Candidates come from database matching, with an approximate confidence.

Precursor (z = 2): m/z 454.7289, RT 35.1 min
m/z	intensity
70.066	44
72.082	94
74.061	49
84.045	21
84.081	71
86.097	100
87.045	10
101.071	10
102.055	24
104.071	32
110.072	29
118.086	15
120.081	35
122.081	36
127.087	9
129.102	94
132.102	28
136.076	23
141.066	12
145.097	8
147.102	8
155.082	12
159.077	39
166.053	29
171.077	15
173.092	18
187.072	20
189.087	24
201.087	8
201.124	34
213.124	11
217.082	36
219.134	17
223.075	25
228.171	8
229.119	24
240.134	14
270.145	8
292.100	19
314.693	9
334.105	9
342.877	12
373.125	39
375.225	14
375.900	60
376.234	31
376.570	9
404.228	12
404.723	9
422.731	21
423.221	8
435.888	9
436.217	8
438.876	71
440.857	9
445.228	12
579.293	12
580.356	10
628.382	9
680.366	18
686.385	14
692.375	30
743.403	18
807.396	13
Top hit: TDLRVTGM(ox) - 99%
Elemental formula: C36H65N11O14S
Calculated mass: 907.4433 Da
Precursor error: -0.1 ppm
Share of listed intensity explained: 34%
From protein: N-alpha-acetyltransferase 35, NatC auxiliary subunit (NAA35, Q5VZE5)
Location: 189-196
Matched peaks: imm. V at 72.082, a1 at 74.061, imm. L/I at 86.097, y1-CH4SO at 102.055, y2-CH4SO at 159.077, y1 at 166.053, a2 at 189.087, b2 at 217.082, y2 at 223.075, parent-CH4SO(2+) at 422.731, y5 at 579.293, y6-CH4SO at 628.382, b6 at 686.385, y6 at 692.375, b7 at 743.403, y7 at 807.396

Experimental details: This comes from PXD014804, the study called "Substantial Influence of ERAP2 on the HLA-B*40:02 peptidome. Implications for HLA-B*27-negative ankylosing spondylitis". The specimen is from Homo sapiens. Sample details: strain: HMy2.C1R transfected with HLA-B*40:02; material: B lymphoblastoid cells; extract: HLA class I-bound peptides (W6/32 immunoaffinity, acid elution). Which protease was used? None; the peptides were measured undigested. The instrument was Q Exactive, and the fragmentation method was HCD.